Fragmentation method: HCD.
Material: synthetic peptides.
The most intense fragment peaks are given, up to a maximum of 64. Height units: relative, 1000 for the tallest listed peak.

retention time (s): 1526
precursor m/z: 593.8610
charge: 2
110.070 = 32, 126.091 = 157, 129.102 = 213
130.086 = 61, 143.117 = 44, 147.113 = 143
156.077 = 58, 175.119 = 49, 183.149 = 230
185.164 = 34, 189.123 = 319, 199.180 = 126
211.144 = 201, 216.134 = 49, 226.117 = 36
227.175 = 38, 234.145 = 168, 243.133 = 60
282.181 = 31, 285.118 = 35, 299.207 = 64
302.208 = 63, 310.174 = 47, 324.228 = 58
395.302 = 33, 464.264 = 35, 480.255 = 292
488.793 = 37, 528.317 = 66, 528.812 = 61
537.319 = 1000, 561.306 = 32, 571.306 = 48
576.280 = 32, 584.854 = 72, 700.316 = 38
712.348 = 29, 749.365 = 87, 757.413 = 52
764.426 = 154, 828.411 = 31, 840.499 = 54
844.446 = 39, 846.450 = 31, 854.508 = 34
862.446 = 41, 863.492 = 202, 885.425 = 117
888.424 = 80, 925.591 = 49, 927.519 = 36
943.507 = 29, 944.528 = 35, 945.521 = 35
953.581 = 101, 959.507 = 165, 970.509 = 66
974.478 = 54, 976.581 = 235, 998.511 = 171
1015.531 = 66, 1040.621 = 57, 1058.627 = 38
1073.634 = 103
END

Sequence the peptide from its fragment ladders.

The uncharged mass of the precursor at m/z 593.8610 (2+) is 1185.707 Da.

In the y series, reading runs from the C-terminus and begins at water plus a proton (19.018):
y1 147.113: +128.095 = K
y2 234.145: +87.032 = S
y ion 764.426: +530.281 = residues not identified by this step
y ion 863.492: +99.066 = V
y ion 976.581: +113.089 = L/I
y ion 1073.634: +97.053 = P
Gap between the last y ion and the whole peptide (MH+): 113.08 = L/I

b ladder, read from the N-terminal end, beginning with a proton (1.007):
b2 211.144: +210.137 = a gap that could be L/I + P
b3 324.228: +113.084 = L/I
b ion 854.508: +530.280 = residues not identified by this step
b ion 953.581: +99.073 = V
Last b -> MH+ - H2O (whole peptide): 215.12 = a gap that could be K + S

Across the two ladders, b 854.508 to the complement of y 764.426: 431.21 = residues not identified by this step

What the steps support is LPLV<gap 431.21>VSK; they leave the rest open. Any L could be I.

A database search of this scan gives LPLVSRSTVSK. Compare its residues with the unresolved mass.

Gap 431.21 -> SRST (431.213)
Peptide mass: 1185.708 Da (calculated).

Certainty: almost certain, 99%
Interpreted peaks:
537.319	y(10)++
976.581	y(9)
183.149	a(2)
129.102	y(1)-H2O
863.492	y(8)
211.144	b(2)
234.145	y(2)
764.426	y(7)
147.113	y(1)
1073.634	y(10)
953.581	b(9)
584.854	precursor-H2O++
528.317	y(10)-H2O++
528.812	y(10)-NH3++
130.086	y(1)-NH3
324.228	b(3)
216.134	y(2)-H2O
488.793	y(9)++
854.508	b(8)